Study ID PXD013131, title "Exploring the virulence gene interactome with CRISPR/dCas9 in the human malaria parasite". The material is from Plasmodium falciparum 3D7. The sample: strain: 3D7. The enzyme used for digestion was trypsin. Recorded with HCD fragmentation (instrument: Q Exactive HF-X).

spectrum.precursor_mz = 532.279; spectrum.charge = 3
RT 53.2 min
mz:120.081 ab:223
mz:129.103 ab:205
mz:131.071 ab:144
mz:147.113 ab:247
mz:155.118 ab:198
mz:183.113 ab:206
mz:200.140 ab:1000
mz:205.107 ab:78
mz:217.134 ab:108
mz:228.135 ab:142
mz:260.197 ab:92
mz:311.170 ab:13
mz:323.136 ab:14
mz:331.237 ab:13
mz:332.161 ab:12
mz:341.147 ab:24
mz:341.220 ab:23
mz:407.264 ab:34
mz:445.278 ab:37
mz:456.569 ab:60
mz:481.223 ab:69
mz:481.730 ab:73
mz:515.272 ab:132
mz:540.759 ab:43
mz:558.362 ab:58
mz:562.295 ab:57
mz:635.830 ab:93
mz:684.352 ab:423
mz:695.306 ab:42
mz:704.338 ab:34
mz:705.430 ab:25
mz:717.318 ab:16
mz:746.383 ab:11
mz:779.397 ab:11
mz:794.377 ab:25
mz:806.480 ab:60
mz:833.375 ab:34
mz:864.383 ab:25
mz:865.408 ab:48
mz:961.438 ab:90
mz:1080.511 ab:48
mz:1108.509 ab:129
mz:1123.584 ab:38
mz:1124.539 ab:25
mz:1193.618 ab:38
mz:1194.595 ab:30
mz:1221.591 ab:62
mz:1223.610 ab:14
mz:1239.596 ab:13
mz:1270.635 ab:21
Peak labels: a2 200.140; y11++ 684.352; y1 147.113; imm F 120.081; y1-H2O 129.103; b2 228.135; y10++ 635.830; y2 260.197; y11+++ 456.569; y9++ 562.295; y9 1123.584; y3 407.264; internal PFSTRD 704.338; y10 1270.635; internal PFS 332.161; y6 779.397
Rank 1: NIPFSTRDEQFLK
Confidence: very strong
Chemical formula: C72H111N19O22
Theoretical neutral mass: 1593.8151 Da
Explained intensity: 58%
Cleavages seen: 7 of 12
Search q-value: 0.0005
Source protein: RNA-binding protein musashi, putative (PF3D7_0916700, Q8I2Y5)
Position in protein: 147-159
Measured neutral mass: 1593.815 Da
Order not fixed by the main ion series: N1-I2, S5-R7, D8-Q10